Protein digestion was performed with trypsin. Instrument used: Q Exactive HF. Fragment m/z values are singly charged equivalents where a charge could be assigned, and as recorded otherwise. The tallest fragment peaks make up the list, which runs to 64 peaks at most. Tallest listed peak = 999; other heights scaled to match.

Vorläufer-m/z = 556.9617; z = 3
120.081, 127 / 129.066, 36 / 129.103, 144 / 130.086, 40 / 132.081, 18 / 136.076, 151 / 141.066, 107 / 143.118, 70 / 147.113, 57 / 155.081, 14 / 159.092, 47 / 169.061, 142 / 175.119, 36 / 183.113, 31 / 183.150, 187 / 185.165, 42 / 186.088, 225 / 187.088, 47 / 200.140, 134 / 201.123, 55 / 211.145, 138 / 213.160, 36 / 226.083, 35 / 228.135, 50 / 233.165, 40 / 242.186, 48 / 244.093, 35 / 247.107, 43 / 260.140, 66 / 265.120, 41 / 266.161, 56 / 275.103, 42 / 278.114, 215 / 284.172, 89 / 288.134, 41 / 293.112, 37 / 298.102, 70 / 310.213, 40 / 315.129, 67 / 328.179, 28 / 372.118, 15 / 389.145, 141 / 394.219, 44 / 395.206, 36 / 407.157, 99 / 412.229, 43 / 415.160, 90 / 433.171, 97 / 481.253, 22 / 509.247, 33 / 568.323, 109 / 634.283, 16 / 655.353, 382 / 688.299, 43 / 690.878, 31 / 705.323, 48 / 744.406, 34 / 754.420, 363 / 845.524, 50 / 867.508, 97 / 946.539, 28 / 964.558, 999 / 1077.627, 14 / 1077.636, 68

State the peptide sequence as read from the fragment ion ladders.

The precursor's neutral mass is 1667.863 Da, given m/z 556.9617 and charge 3+.

y ladder from the C-terminus, baseline water + proton = 19.018:
y1 147.113: +128.095 = K
y2 284.172: +137.059 = H
y3 412.229: +128.057 = Q
y(n) 568.323: +156.094 = a gap, perhaps R, or G + V
y(n) 655.353: +87.030 = S
y(n) 754.420: +99.067 = V
y(n) 867.508: +113.088 = L/I
y(n) 964.558: +97.050 = P
y(n) 1077.636: +113.078 = L/I
Whole peptide (MH+) minus the last y ion: 591.23 = an open gap

The b ions, taken from the N-terminus, build up from a proton (1.007):
b2 186.088: +185.081 = a gap, perhaps A + N, or G + Q
b3 315.129: +129.041 = E
b(n) 705.323: +390.194 = an open gap

Given the precursor mass, the b ion at 315.129 and the y ion at 1077.636 break bonds that are 277.11 apart: a gap, perhaps N + Y

Combined: <185.081>E<277.11>LPLVS<156.094>QHK. These steps give only the mass of each gap. I and L are not distinguished.

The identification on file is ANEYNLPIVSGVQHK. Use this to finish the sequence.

- AN: calculated 185.080, observed 185.081
- YN: calculated 277.106, observed 277.11
- GV: calculated 156.090, observed 156.094
The whole peptide comes to 1667.863 Da, against 1667.863 measured.

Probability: 99%
Annotation:
- 129.103: y1-H2O
- 130.086: y1-NH3
- 136.076: immonium Y
- 147.113: y1
- 169.061: b2-NH3
- 183.150: int LP-CO
- 185.165: int IV-CO
- 186.088: b2
- 200.140: int NL-CO
- 211.145: int LP
- 213.160: int IV
- 226.083: int NE-H2O
- 228.135: int NL
- 244.093: int NE
- 265.120: int EY-CO
- 266.161: y2-H2O
- 275.103: int EY-H2O
- 278.114: int YN
- 284.172: y2
- 293.112: int EY
- 298.102: b3-NH3
- 310.213: int PIV
- 315.129: b3
- 328.179: y6 2+
- 389.145: int NEY-H2O
- 394.219: y3-H2O
- 395.206: y3-NH3
- 407.157: int NEY
- 412.229: y3
- 568.323: y5
- 655.353: y6
- 688.299: b6-NH3
- 705.323: b6
- 754.420: y7
- 867.508: y8
- 946.539: y9-H2O
- 964.558: y9
- 1077.636: y10